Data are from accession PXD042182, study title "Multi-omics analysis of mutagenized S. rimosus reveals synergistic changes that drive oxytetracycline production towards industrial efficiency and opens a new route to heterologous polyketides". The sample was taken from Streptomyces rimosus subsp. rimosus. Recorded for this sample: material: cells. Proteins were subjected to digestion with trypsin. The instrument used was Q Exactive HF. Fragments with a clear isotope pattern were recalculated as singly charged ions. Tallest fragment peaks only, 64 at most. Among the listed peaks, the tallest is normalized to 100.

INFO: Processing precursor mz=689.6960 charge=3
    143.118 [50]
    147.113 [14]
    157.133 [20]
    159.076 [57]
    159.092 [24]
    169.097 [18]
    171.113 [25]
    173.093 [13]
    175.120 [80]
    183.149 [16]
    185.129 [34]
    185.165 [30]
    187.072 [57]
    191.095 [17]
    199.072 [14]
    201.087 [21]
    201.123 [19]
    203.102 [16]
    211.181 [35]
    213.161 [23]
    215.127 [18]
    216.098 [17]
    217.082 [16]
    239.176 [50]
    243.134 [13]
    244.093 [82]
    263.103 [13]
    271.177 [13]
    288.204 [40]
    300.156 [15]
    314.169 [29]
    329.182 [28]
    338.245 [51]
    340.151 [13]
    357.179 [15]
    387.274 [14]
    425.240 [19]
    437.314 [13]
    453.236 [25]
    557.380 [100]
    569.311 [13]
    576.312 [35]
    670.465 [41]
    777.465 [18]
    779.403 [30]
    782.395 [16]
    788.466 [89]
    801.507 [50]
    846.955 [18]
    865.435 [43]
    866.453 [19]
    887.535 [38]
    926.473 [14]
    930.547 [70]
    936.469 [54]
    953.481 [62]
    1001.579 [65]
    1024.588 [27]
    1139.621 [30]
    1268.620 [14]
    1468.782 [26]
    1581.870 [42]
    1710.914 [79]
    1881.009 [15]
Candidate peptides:
- DAGIELSEIDHVVLVGGSTR (0.99)
Formula: C88H147N25O32
Calculated mass: 2066.0644 Da
Matched intensity: 36%
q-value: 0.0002
Protein's organism: Streptomyces rimosus
Precursor neutral mass: 2066.066 Da
Peaks accounted for:
    143.118 [50] [?]
    147.113 [14] [?]
    157.133 [20] [?]
    159.076 [57] [a2]
    159.092 [24] [?]
    169.097 [18] [?]
    171.113 [25] [?]
    173.093 [13] [?]
    175.120 [80] [y1]
    183.149 [16] [?]
    185.129 [34] [?]
    185.165 [30] [?]
    187.072 [57] [b2]
    191.095 [17] [?]
    199.072 [14] [?]
    201.087 [21] [?]
    201.123 [19] [?]
    203.102 [16] [?]
    211.181 [35] [?]
    213.161 [23] [?]
    215.127 [18] [?]
    216.098 [17] [a3]
    217.082 [16] [?]
    239.176 [50] [?]
    243.134 [13] [?]
    244.093 [82] [b3]
    263.103 [13] [?]
    271.177 [13] [?]
    288.204 [40] [?]
    300.156 [15] [GIE internal]
    314.169 [29] [?]
    329.182 [28] [a4]
    338.245 [51] [?]
    340.151 [13] [?]
    357.179 [15] [b4]
    387.274 [14] [?]
    425.240 [19] [?]
    437.314 [13] [?]
    453.236 [25] [?]
    557.380 [100] [?]
    569.311 [13] [?]
    576.312 [35] [y6]
    670.465 [41] [?]
    777.465 [18] [?]
    779.403 [30] [?]
    782.395 [16] [?]
    788.466 [89] [y8]
    801.507 [50] [?]
    846.955 [18] [y16-H2O²⁺]
    865.435 [43] [?]
    866.453 [19] [?]
    887.535 [38] [y9]
    926.473 [14] [?]
    930.547 [70] [?]
    936.469 [54] [?]
    953.481 [62] [?]
    1001.579 [65] [?]
    1024.588 [27] [y10]
    1139.621 [30] [y11]
    1268.620 [14] [?]
    1468.782 [26] [y14]
    1581.870 [42] [y15]
    1710.914 [79] [y16]
    1881.009 [15] [y18]